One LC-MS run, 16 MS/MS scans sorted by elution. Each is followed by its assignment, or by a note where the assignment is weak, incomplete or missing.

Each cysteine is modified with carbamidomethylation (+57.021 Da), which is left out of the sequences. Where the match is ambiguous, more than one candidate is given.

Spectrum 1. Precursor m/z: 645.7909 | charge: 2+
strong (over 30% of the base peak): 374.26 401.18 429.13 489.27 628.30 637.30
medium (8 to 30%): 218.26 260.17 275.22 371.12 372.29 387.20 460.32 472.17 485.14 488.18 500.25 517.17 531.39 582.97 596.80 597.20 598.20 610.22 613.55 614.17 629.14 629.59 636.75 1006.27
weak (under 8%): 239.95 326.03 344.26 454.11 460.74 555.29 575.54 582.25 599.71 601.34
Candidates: {"AAAAAEQEDDATK": "strong"}
Assignments:
mz,ion
610.22,y12²⁺
636.75,precursor-H2O²⁺
1006.27,y9
485.14,b6
601.34,y12-H2O²⁺

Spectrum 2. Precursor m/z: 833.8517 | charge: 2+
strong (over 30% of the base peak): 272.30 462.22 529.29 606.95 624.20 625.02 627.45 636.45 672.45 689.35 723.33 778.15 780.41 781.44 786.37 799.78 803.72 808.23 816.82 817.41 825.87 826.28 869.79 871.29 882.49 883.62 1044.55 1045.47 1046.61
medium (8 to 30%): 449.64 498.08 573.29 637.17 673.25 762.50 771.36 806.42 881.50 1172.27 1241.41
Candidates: {"GTDMAM(+15.99)YTGSTTGTTR": "moderate", "GTDM(+15.99)AMYTGSTTGTTR": "very weak"}
The doubt is over which residue is modified.
Assignments for the leading candidate:
mz,ion
780.41,y8
636.45,y6
723.33,y7
1044.55,y10
781.44,y8 M+1
786.37,b7
762.50,y8-H2O
881.50,y9

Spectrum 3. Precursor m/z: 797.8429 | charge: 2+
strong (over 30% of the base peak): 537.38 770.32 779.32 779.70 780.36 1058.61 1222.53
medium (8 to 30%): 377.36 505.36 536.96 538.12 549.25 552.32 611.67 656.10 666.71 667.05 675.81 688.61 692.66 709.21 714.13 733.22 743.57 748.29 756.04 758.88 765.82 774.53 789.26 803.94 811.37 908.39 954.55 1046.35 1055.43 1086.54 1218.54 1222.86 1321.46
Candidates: {"VYNYTEM(+15.99)EQM(+15.99)VR": "very strong"}
Assignments:
mz,ion
770.32,b6
549.25,y4
1055.43,y8
748.29,y11²⁺
1321.46,b10
666.71,y10²⁺
1218.54,y9
1046.35,b8

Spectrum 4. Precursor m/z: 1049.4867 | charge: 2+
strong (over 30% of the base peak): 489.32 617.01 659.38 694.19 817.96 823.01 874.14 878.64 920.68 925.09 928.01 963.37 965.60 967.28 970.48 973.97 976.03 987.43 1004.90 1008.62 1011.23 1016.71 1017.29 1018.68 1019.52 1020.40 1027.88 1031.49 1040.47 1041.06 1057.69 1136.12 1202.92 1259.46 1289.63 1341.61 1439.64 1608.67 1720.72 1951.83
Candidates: {"QM(+15.99)LTAM(+15.99)TSQEGTQGIEVNK": "strong"}
Assignments:
mz,ion
1439.64,b13
1608.67,y15
1289.63,y12
489.32,y4
1951.83,b18
659.38,y6
1720.72,b16-H2O
1040.47,precursor-H2O²⁺

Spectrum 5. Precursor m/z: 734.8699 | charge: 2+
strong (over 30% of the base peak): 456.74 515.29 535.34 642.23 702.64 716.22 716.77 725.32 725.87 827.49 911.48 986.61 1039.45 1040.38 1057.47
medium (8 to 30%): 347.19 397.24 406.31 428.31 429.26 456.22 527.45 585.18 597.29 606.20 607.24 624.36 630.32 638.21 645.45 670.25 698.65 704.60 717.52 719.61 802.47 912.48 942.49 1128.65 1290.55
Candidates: {"LGVAADDPAAEAAAAR": "strong"}
Assignments:
mz,ion
827.49,y9
1057.47,y11
725.87,precursor-H2O²⁺
642.23,b7
1128.65,y12
942.49,y10
624.36,b7-H2O
527.45,b6

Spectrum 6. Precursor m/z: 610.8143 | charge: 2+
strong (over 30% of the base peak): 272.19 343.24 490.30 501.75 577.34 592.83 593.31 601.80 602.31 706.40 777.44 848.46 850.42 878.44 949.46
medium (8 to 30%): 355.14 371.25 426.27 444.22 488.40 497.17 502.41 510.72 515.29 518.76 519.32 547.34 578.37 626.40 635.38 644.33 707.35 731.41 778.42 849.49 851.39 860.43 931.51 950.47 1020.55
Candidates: {"LSTAAAESFAPR": "very strong"}
Assignments:
mz,ion
272.19,y2
343.24,y3
777.44,y7
601.80,precursor-H2O²⁺
949.46,b10
706.40,y6
848.46,y8
577.34,y5
490.30,y4
878.44,b9
950.47,b10 M+1
931.51,b10-H2O
510.72,y10²⁺
860.43,b9-H2O
778.42,y7 M+1
444.22,b5
426.27,b5-H2O
515.29,b6
355.14,b4-H2O
849.49,y8 M+1
1020.55,y10
644.33,b7
731.41,b8
578.37,y5 M+1
626.40,b7-H2O
707.35,y6 M+1

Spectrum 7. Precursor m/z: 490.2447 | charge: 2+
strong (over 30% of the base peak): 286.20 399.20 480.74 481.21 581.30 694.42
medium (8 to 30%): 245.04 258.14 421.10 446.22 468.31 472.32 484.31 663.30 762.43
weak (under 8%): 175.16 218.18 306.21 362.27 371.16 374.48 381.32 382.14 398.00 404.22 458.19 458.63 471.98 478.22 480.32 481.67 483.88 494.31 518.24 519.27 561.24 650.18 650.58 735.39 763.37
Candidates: {"DGLLSSTMR": "very strong"}
Assignments:
mz,ion
694.42,y6
581.30,y5
399.20,b4
286.20,b3
481.21,precursor-H2O²⁺
468.31,b5-H2O
258.14,a3
175.16,y1
381.32,b4-H2O
494.31,y4
404.22,y7²⁺
306.21,y2

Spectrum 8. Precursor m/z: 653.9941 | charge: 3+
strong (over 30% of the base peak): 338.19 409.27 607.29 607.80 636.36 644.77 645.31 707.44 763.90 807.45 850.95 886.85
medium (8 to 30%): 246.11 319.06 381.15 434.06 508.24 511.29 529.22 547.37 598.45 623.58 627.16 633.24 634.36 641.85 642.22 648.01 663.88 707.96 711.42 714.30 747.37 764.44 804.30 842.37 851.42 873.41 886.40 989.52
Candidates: {"TSASSLSIPFTTHSAEAPR": "strong"}
Assignments:
mz,ion
707.44,y13²⁺
607.29,y11²⁺
807.45,y15²⁺
886.85,y17²⁺
850.95,y16²⁺
763.90,y14²⁺
648.01,precursor-H2O³⁺
663.88,y12²⁺
598.45,y11-H2O²⁺
529.22,b6-H2O
547.37,b6
747.37,b8
434.06,b5

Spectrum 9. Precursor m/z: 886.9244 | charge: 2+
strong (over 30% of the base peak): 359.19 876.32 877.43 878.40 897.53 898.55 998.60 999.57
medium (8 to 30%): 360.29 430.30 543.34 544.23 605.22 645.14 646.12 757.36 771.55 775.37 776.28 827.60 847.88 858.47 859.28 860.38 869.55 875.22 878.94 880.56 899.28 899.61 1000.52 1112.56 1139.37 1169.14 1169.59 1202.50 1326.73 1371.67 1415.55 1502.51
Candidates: {"CIEDSGLTPEQIASPR": "strong"}
Assignments:
mz,ion
897.53,y8
898.55,y8 M+1
878.40,precursor-H2O²⁺
998.60,y9
359.19,y3
876.32,b8
858.47,b8-H2O
430.30,y4
775.37,b7
757.36,b7-H2O
543.34,y5
360.29,y3 M+1
605.22,b5
880.56,y8-NH3

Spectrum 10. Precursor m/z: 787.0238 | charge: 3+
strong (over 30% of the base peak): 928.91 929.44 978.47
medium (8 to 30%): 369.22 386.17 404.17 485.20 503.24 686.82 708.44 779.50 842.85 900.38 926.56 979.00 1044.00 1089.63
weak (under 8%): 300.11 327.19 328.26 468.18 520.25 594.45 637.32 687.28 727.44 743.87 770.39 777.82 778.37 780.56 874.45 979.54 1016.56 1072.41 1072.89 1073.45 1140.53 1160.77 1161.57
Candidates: {"GSAGMVGDDGTQETDIELADLHK": "strong"}
Assignments:
mz,ion
928.91,y17²⁺
978.47,y18²⁺
485.20,b6-H2O
900.38,y16²⁺
503.24,b6
1044.00,y19²⁺
386.17,b5-H2O
404.17,b5
842.85,y15²⁺
1072.41,y20²⁺
594.45,b13-H2O²⁺

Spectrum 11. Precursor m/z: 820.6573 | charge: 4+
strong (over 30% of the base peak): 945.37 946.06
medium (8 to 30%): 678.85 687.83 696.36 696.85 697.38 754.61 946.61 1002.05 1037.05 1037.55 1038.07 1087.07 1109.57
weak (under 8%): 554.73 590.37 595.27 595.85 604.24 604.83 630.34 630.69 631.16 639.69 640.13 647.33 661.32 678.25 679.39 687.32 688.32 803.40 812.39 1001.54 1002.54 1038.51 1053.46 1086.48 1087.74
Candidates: {"GRGTTTGYDQAVALPALQAGGDESLFAENNKK": "strong"}
Assignments:
mz,ion
945.37,y18²⁺
1037.55,b10
696.36,b14²⁺
1037.05,y20²⁺
1001.54,y19²⁺
1086.48,y21²⁺

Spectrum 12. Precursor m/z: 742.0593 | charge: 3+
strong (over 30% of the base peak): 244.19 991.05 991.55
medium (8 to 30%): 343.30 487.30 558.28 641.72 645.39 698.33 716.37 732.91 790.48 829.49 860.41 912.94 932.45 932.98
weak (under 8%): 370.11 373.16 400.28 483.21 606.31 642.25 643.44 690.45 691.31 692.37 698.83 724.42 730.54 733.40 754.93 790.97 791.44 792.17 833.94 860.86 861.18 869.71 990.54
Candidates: {"CLVVGNPANTNAAILASASGVPK": "strong"}
Assignments:
mz,ion
991.05,b21²⁺
244.19,y2
790.48,b16²⁺
932.45,b20-H2O²⁺
860.41,b18-H2O²⁺
645.39,y7
829.49,y9
698.33,b14²⁺ or y8-H2O
558.28,y6
716.37,y8
487.30,y5
343.30,y3
912.94,b19²⁺
754.93,b15²⁺
400.28,y4
373.16,b3
833.94,b17²⁺
869.71,b18²⁺
606.31,b12²⁺

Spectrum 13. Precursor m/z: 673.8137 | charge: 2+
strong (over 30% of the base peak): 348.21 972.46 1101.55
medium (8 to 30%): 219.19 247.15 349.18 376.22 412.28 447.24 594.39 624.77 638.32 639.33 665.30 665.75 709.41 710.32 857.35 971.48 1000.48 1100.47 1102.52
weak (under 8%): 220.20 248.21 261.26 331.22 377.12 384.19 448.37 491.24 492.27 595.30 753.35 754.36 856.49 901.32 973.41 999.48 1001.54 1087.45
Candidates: {"VFEDFDFVSNK": "very strong"}
Assignments:
mz,ion
348.21,y3 or a3
247.15,b2
1100.47,y9
219.19,a2
971.48,y8
638.32,b5
624.77,y10²⁺
709.41,y6
447.24,y4
594.39,y5
376.22,b3
999.48,b8
491.24,b4
856.49,y7
261.26,y2
753.35,b6
331.22,y3-NH3

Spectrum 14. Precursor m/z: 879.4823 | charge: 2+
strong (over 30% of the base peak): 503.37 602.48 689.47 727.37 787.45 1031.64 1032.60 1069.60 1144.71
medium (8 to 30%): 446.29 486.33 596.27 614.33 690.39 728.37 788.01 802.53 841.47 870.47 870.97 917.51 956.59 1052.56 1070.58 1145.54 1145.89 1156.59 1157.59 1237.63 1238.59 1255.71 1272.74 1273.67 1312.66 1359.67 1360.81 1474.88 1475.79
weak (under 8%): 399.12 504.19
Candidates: {"AIVDSQINDLSVGSVLK": "very strong"}
Assignments:
mz,ion
1031.64,y10
503.37,y5
689.47,y7
1144.71,y11
727.37,b7
602.48,y6
1032.60,y10 M+1
1069.60,b10
787.45,y15²⁺
1237.63,b12-H2O
614.33,b6
917.51,y9
870.47,precursor-H2O²⁺
446.29,y4
1474.88,y14
690.39,y7 M+1
1359.67,y13
1145.54,y11 M+1
1156.59,b11
1272.74,y12
802.53,y8
1238.59,b12-H2O M+1
1255.71,b12
1475.79,y14 M+1
1070.58,b10 M+1
956.59,b9
1052.56,b10-NH3
1312.66,b13
1360.81,y13 M+1
841.47,b8
728.37,b7 M+1
596.27,b6-H2O
486.33,b5
1157.59,b11 M+1
1273.67,y12 M+1
504.19,y5 M+1
399.12,b4

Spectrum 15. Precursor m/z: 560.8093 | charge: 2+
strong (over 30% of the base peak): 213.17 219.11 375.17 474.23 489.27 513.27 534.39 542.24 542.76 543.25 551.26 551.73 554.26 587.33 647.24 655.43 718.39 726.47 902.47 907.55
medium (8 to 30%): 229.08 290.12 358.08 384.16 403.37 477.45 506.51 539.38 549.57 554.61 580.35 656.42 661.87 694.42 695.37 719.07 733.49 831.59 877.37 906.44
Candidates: {"FAALMLGELR": "very strong"}
Assignments:
mz,ion
718.39,y6
587.33,y5
551.73,precursor-H2O²⁺
474.23,y4
219.11,b2
647.24,b6
375.17,a4
534.39,b5
902.47,y8
290.12,b3
403.37,b4
831.59,y7

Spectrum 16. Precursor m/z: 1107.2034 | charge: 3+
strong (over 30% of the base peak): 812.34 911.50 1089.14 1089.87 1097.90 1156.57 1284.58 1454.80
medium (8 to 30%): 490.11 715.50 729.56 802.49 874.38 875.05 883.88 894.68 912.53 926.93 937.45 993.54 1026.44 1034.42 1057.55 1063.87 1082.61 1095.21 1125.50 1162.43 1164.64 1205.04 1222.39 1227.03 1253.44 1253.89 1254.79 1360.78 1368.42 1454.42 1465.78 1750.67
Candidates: {"NPGAMEVIVPSVDANGNTVAVQPDAASPDGLADK": "strong"}
Assignments:
mz,ion
911.50,b9
1156.57,y12
812.34,b8
1454.80,y15
1284.58,y13
715.50,y7
912.53,b9 M+1
802.49,y8
1205.04,y25²⁺
883.88,b18²⁺
1082.61,b22²⁺
1254.79,y26²⁺
1360.78,y28²⁺
1063.87,y22²⁺
875.05,b18-H2O²⁺

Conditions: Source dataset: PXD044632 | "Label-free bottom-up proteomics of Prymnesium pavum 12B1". Species of origin: Prymnesium parvum. Lyophilized cells lysed in urea/SDS buffer, sonicated, reduced (DTT), alkylated (IAA), trypsin digested; nanoLC C18 (150 mm) 183-min gradient, Orbitrap Fusion positive mode, data-dependent HCD with ion-trap MS2. Recorded for this sample: strain: 12B1; material: lyophilized cell pellet; extract: tryptic peptides (urea/SDS lysate). Enzymatic digestion was performed using trypsin. Tandem mass spectra were obtained on Orbitrap Fusion by means of CID fragmentation. Fragment masses are of low resolution, good to about 0.5 m/z.